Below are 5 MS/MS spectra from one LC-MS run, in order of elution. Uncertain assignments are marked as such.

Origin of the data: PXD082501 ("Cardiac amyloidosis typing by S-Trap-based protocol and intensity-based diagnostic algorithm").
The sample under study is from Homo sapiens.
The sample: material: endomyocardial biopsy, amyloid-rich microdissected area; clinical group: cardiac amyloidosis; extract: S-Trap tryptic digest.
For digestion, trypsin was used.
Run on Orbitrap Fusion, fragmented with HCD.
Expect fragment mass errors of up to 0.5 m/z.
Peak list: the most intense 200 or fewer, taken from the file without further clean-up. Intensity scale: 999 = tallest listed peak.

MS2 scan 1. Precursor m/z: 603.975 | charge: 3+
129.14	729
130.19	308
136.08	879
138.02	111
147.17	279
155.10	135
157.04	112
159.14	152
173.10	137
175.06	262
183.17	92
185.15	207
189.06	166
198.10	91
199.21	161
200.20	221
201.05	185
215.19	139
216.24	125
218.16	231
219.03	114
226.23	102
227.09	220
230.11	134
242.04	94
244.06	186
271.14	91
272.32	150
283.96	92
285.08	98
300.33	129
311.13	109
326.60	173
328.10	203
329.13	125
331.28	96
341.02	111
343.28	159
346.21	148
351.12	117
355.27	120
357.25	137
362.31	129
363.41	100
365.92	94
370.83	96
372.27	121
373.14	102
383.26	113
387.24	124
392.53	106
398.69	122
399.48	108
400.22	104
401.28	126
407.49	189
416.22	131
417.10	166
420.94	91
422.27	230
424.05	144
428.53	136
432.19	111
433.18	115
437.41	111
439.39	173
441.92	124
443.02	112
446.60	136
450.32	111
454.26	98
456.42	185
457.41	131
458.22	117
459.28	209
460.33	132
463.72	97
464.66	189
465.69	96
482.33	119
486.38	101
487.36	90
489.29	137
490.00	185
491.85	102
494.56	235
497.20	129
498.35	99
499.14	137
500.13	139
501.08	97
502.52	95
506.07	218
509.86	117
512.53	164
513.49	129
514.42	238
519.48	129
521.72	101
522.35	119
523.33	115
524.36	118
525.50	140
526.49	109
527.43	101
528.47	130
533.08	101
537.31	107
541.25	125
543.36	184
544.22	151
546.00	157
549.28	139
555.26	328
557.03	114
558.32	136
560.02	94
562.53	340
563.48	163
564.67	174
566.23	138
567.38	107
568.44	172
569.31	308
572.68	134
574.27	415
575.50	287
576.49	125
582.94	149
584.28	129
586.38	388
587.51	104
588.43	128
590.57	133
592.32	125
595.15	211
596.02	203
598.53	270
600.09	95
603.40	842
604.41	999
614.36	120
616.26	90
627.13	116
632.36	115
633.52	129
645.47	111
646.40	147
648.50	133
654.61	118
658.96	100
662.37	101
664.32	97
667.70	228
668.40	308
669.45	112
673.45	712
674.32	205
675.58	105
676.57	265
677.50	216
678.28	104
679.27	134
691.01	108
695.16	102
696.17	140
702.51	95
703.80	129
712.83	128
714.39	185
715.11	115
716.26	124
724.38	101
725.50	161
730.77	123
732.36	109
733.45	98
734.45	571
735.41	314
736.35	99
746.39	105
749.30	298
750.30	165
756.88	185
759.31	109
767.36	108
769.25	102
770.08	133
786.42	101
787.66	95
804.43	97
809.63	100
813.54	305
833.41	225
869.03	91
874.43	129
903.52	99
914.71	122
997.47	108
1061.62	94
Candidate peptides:
1. KDVDGAYMTK(fo)VDLQAK (85%)
Taxon: Homo sapiens
Observed mass: 1808.903 Da
Fragment matches: 129.14 is y1-H2O, 136.08 is imm(Y), 147.17 is y1, 218.16 is y2, 244.06 is b2, 343.28 is b3, 346.21 is y3, 459.28 is y4, 569.31 is b10²⁺, 574.27 is y5, 586.38 is b6, 587.51 is b6 M+1, 673.45 is y6, 674.32 is y6 M+1, 676.57 is b12²⁺, 734.45 is y13²⁺, 749.30 is b7, 750.30 is b7 M+1, 1061.62 is y9

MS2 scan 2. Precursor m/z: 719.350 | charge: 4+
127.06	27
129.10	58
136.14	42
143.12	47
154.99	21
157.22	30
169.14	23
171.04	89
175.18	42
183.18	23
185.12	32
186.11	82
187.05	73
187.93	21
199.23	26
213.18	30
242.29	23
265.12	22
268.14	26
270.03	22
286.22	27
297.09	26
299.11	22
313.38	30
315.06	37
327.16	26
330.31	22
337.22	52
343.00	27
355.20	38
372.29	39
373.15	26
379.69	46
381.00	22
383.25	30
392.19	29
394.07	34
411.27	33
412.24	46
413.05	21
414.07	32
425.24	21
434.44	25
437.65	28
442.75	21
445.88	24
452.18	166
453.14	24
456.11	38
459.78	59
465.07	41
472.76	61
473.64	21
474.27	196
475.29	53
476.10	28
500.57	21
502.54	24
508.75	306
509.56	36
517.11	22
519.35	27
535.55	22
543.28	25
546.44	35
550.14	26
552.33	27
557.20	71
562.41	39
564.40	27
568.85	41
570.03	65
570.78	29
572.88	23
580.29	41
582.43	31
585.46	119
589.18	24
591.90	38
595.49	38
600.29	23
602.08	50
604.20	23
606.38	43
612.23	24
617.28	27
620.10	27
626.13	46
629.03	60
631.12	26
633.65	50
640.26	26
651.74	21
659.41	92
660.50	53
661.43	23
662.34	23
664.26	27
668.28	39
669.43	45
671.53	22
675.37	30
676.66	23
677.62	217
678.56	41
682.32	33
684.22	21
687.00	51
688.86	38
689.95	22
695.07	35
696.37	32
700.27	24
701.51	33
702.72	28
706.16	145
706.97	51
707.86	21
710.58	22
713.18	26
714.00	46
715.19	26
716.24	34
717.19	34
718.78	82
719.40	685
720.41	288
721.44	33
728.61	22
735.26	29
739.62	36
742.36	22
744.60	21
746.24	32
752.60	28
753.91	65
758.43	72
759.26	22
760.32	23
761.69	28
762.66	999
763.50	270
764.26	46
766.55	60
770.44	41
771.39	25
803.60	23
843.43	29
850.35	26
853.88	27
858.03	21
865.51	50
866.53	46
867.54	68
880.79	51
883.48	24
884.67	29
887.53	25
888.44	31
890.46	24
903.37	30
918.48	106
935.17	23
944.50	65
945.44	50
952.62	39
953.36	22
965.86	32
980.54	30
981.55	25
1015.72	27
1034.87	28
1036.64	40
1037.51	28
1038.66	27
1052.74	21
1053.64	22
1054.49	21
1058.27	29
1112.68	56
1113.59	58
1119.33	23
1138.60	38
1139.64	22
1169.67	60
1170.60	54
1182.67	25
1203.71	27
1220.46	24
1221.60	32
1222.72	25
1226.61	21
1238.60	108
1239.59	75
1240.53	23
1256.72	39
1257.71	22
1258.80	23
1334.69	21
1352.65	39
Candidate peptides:
1. GEQGPP(ox)GPP(ox)GFQGLP(ox)GPSGPAGEVGKP(ox)GER (50%)
2. GEQGPP(ox)GP(ox)PGFQGLP(ox)GPSGPAGEVGKP(ox)GER (10%)
3. GEQGPPGP(ox)P(ox)GFQGLP(ox)GPSGPAGEVGKP(ox)GER (5%)
Positional isomers that this scan does not fully resolve.
Observed mass: 2873.371 Da
Fragment matches for the leading candidate: 175.18 is y1, 452.18 is b5-NH3, 453.14 is b5-NH3 M+1, 474.27 is y4, 475.29 is y4 M+1, 508.75 is y16³⁺ or y10²⁺, 585.46 is y12²⁺, 659.41 is y6, 677.62 is y14²⁺, 706.16 is y15²⁺, 758.43 is y7, 759.26 is y7 M+1, 762.66 is y16²⁺, 887.53 is y8, 944.50 is y9, 945.44 is y9 M+1, 1112.68 is y11, 1169.67 is y12, 1170.60 is y12 M+1, 1238.60 is b13, 1256.72 is y13

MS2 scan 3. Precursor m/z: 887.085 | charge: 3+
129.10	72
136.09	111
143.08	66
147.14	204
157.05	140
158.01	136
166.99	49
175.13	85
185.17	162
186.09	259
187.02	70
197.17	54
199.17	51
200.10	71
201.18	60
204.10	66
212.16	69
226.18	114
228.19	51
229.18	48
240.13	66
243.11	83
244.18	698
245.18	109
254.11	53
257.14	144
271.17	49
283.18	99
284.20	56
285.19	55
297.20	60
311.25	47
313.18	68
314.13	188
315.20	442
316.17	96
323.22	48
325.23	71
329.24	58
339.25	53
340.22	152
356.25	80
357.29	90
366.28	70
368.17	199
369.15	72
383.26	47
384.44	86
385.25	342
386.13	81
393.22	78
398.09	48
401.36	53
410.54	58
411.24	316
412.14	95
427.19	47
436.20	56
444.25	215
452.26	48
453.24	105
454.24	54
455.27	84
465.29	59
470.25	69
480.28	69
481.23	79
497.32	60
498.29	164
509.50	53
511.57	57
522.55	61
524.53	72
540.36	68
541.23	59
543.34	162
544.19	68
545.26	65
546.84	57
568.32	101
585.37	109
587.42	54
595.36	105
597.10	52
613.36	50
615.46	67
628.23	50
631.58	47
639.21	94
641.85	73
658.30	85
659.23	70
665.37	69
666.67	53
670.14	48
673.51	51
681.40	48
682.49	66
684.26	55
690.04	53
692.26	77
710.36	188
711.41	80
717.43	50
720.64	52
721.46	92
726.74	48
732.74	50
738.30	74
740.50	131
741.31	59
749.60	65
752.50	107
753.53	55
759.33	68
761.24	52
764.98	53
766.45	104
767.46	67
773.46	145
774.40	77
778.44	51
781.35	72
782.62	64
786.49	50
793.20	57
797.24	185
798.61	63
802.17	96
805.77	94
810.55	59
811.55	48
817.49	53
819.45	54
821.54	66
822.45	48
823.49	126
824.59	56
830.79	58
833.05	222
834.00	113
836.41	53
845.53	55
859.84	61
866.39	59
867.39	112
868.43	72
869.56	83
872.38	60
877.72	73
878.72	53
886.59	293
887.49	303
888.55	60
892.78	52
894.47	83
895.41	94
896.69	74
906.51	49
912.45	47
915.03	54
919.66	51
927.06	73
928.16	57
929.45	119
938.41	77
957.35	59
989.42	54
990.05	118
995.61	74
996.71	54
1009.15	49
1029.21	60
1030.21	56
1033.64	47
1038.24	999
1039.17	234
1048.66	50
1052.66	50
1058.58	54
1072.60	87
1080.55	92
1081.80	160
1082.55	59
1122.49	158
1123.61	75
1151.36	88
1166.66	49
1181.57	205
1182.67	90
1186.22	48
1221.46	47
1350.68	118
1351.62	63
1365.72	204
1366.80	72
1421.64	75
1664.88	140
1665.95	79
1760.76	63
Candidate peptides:
1. NAAGAISPPSEPSDAITC(triox)RDDVEAPK (90%)
Taxon: Homo sapiens
Observed mass: 2658.233 Da
Fragment matches: 147.14 is y1, 186.09 is b2, 226.18 is y2-H2O, 240.13 is b3-NH3, 244.18 is y2, 257.14 is b3, 314.13 is b4, 315.20 is y3, 368.17 is b5-NH3, 369.15 is b5-NH3 M+1, 385.25 is b5, 386.13 is b5 M+1, 444.25 is y4, 480.28 is b6-H2O, 481.23 is b6-NH3, 498.29 is b6, 543.34 is y5, 544.19 is y5 M+1, 568.32 is b7-NH3, 585.37 is b7, 658.30 is y6, 665.37 is b8-NH3, 721.46 is y20³⁺, 773.46 is y7, 774.40 is y7 M+1, 833.05 is y15²⁺, 929.45 is y8, 989.42 is y18²⁺, 1038.24 is y19²⁺, 1072.60 is y20-H2O²⁺, 1080.55 is y9, 1081.80 is y20²⁺, 1181.57 is y10, 1182.67 is y10 M+1, 1365.72 is y12 or b15, 1664.88 is y15, 1665.95 is y15 M+1

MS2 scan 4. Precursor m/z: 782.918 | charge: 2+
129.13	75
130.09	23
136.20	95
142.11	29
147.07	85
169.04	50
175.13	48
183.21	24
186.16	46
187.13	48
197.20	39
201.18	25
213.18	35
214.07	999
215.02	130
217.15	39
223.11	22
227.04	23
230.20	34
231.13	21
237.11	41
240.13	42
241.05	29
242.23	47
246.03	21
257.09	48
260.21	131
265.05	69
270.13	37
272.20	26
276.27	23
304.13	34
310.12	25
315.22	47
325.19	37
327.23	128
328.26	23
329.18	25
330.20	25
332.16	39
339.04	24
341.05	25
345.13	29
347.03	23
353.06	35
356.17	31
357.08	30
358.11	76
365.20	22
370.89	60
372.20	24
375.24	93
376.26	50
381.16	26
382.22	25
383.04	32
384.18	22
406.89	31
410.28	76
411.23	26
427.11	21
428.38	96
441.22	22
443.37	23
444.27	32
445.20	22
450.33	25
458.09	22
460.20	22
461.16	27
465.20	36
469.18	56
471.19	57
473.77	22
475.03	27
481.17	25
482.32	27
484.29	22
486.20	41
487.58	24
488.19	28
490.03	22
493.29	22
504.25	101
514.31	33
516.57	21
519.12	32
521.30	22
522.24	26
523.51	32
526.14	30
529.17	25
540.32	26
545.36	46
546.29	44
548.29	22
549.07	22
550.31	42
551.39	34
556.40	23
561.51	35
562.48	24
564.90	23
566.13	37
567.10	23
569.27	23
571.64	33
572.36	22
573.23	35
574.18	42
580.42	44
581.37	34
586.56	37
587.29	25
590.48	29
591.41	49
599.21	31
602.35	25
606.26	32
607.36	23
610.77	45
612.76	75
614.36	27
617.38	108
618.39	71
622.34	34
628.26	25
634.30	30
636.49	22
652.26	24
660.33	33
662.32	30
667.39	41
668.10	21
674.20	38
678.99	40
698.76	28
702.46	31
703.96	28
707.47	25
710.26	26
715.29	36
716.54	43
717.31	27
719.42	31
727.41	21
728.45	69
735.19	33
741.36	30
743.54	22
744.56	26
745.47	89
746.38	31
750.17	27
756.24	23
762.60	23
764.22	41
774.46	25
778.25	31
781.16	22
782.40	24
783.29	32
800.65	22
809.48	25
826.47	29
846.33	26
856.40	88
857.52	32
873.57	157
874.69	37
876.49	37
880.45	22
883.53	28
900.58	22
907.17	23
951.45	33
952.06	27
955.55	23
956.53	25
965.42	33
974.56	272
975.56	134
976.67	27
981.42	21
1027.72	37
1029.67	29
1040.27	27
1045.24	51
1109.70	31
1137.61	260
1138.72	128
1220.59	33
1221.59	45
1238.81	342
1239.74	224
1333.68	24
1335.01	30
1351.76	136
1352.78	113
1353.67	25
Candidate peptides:
1. GK(fo)LTYTQQLEDLK (85%)
Taxon: Homo sapiens
Observed mass: 1563.821 Da
Fragment matches: 136.20 is imm(Y), 147.07 is y1, 186.16 is a2, 197.20 is b2-NH3, 214.07 is b2, 260.21 is y2, 327.23 is b3, 375.24 is y3, 410.28 is b4-H2O, 428.38 is b4, 504.25 is y4, 591.41 is b5, 617.38 is y5, 727.41 is y6-H2O, 745.47 is y6, 746.38 is y6 M+1, 856.40 is y7-NH3, 857.52 is y7-NH3 M+1, 873.57 is y7, 874.69 is y7 M+1, 956.53 is y8-H2O, 974.56 is y8, 975.56 is y8 M+1, 1137.61 is y9, 1138.72 is y9 M+1, 1220.59 is y10-H2O, 1238.81 is y10, 1239.74 is y10 M+1, 1333.68 is y11-H2O, 1351.76 is y11, 1352.78 is y11 M+1

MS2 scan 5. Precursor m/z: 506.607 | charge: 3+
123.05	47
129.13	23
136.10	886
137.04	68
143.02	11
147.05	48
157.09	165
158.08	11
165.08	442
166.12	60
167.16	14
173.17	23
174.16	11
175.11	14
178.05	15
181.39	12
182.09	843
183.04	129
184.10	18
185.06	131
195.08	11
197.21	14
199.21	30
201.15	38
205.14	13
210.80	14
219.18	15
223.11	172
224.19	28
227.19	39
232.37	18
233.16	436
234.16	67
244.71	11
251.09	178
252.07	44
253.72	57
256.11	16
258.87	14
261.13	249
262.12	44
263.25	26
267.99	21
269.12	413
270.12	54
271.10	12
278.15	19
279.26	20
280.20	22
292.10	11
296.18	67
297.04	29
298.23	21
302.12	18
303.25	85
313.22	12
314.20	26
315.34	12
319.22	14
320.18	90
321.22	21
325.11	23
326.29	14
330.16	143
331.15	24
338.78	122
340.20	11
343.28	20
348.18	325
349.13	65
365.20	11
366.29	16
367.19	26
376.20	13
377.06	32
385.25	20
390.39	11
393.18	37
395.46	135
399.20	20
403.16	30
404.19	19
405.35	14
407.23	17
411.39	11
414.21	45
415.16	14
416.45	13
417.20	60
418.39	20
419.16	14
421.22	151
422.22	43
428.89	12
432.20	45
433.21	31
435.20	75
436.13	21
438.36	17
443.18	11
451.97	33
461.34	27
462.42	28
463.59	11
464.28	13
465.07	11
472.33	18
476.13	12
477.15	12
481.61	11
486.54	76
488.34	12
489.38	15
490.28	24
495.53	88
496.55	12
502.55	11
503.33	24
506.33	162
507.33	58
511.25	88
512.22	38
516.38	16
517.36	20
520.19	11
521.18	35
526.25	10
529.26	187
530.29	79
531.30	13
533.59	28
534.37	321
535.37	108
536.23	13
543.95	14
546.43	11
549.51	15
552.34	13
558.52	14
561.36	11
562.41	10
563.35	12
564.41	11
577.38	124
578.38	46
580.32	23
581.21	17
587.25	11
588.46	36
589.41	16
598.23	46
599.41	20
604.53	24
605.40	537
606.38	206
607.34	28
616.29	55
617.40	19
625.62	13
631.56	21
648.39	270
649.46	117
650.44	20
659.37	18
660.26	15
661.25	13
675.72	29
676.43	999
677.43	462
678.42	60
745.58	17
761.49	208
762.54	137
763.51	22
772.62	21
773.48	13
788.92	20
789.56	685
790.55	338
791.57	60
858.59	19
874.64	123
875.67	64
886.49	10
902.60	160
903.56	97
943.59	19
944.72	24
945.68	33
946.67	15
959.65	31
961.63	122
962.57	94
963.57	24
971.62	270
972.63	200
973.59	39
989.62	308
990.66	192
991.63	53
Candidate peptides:
1. RYTIAALLSPYSY (99%)
Taxon: Homo sapiens
Observed mass: 1516.799 Da
Peptide ends: one end was not made by the enzyme
Fragment matches: 129.13 is a1, 136.10 is imm(Y), 182.09 is y1, 251.09 is y2-H2O, 269.12 is y2, 303.25 is b5²⁺ or b2-NH3, 320.18 is b2, 338.78 is b6²⁺, 395.46 is b7²⁺, 414.21 is y3-H2O, 415.16 is y3-H2O M+1, 421.22 is b3, 422.22 is b3 M+1, 432.20 is y3, 495.53 is b9²⁺, 511.25 is y4-H2O, 512.22 is y4-H2O M+1, 517.36 is b4-NH3, 529.26 is y4, 530.29 is y4 M+1, 534.37 is b4, 535.37 is b4 M+1, 577.38 is a5, 605.40 is b5, 606.38 is b5 M+1, 616.29 is y5, 617.40 is y5 M+1, 676.43 is b6, 677.43 is b6 M+1, 789.56 is b7, 790.55 is b7 M+1, 902.60 is b8, 903.56 is b8 M+1, 971.62 is b9-H2O, 972.63 is b9-H2O M+1, 989.62 is b9, 990.66 is b9 M+1